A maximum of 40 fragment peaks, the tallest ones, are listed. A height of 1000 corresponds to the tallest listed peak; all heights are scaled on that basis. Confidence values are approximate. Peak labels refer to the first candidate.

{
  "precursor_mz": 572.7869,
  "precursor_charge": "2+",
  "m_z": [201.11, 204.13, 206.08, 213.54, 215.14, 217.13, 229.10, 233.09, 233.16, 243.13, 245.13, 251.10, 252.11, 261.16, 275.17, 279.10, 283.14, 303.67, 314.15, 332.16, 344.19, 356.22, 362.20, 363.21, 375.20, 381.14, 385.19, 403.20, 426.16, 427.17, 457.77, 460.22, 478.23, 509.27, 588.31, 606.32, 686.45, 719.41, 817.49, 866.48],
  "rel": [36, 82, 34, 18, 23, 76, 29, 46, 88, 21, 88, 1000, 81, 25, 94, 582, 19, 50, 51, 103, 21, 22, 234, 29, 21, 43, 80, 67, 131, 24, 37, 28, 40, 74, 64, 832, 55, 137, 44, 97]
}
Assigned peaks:
245.13,PF internal
251.10,a2
261.16,FL internal
275.17,y3
279.10,b2
303.67,y6²⁺
314.15,PFS-H2O internal
332.16,PFS internal
344.19,y4-H2O
362.20,y4
426.16,b3
460.22,PFSAG internal
509.27,y5
588.31,y6-H2O
606.32,y6
719.41,y7
866.48,y8
Likeliest peptide: DYFLPFSAGK (prob. 50%) / DYFIPFSAGK (prob. 50%)
Measured neutral mass: 1143.559 Da

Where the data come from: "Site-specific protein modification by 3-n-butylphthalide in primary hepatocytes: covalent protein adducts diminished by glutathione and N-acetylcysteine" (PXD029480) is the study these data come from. Sample: Rattus norvegicus. Protease for the digest: trypsin. The data come from Q Exactive HF-X.